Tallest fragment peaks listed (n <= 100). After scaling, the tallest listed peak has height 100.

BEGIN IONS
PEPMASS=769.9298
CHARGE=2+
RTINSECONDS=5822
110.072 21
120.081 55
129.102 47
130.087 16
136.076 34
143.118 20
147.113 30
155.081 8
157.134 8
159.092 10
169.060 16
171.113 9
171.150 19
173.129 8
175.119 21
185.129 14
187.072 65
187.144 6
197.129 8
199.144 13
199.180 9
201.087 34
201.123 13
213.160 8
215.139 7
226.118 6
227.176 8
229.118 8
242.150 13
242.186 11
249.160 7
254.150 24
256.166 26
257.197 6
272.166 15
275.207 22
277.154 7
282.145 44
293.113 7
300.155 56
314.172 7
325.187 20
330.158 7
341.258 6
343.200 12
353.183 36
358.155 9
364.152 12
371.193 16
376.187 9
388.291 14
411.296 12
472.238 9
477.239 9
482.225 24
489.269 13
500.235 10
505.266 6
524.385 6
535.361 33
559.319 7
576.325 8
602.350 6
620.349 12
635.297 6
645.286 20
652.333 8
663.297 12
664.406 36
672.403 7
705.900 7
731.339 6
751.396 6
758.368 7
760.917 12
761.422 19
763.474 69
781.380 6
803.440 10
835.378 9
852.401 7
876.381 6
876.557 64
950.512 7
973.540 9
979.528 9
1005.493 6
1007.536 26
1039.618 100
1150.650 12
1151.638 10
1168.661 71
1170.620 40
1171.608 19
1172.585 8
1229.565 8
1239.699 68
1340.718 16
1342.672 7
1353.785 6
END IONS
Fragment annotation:
y1 +K	147.113
y2 +K	275.207
y3 +L	388.291
y4 +F	535.361
y5 +E	664.406
y6 +V	763.474
y7 +I	876.557
y8 +Y	1039.618
y9 +E	1168.661
y10 +A	1239.699
y10^2+	620.349
b2 +EG	187.072
b3 +L	300.155
b4 +A	371.193
b5 +E	500.235
b6 +Y	663.297
y1-H2O	129.102
y1-NH3	130.087
y2-H2O	257.197
y9-H2O	1150.650
y9-NH3	1151.638
y9-NH3^2+	576.325
b2-H2O	169.060
b3-H2O	282.145
b4-H2O	353.183
b5-H2O	482.225
b6-H2O	645.286
b7-H2O	758.368
a4	343.200
a5	472.238
p-H2O^2+	760.917
int GL-CO	143.118
int LA-CO	157.134
int GL	171.113
int LA	185.129
int AE	201.087
int VE-CO	201.123
int IV	213.160
int VE	229.118
int GLA	242.150
int LK	242.186
int YI-CO	249.160
int YI	277.154
int EY	293.113
int LAE	314.172
int AEY	364.152
int VEF	376.187
int IVEF	489.269
int EYIV	505.266
imm. F	120.081
imm. Y	136.076
p-H2O^2+ M+1	761.422
First choice: EGLAEYIVEFLKK
Certainty: near certain, 99%
Modified residues: none
Molecular formula: C73H115N15O21
Calculated monoisotopic mass: 1537.8392 Da
Explained intensity: 71%
Bonds covered: 11 of 12

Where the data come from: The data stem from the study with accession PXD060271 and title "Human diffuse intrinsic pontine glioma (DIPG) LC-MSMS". Origin (species): Homo sapiens. Peptides were produced with trypsin as the protease. MS/MS on Q Exactive HF, fragmentation by HCD.